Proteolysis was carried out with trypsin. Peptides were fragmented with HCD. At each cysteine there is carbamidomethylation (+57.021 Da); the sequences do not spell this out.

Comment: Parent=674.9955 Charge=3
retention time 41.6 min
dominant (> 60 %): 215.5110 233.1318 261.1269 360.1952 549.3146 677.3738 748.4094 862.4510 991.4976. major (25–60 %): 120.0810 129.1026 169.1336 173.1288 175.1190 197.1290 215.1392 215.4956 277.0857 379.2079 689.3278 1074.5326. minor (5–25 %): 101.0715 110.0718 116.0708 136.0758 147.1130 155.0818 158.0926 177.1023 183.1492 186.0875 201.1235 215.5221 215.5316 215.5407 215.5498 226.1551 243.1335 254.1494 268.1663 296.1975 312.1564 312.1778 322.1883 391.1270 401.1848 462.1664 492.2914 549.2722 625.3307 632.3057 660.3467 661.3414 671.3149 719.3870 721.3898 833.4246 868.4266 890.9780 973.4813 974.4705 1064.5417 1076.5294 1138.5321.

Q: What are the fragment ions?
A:
175.1190 → y1
322.1883 → y2
379.2079 → y3
492.2914 → y4
549.3146 → y5
677.3738 → y6
748.4094 → y7
862.4510 → y8
991.4976 → y9
1138.5321 → y10
261.1269 → b2
360.1952 → b3
632.3057 → b6
689.3278 → b7
158.0926 → y1-17
660.3467 → y6-17
973.4813 → y9-18
974.4705 → y9-17
1074.5326 → y10-64
197.1290 → b2-64
296.1975 → b3-64
625.3307 → b7-64
671.3149 → b7-18
868.4266 → b9-17
233.1318 → a2
155.0818 → GP internal
186.0875 → GQ internal
254.1494 → GPV internal
277.0857 → M[Oxidation]E internal
391.1270 → M[Oxidation]EN internal
401.1848 → GPVM[Oxidation] internal
462.1664 → M[Oxidation]ENA internal
101.0715 → immonium Q
120.0810 → immonium F

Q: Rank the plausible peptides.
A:
1. M[Oxidation]LVSGQGPVM[Oxidation]ENAQGLGFR (confidence 99%)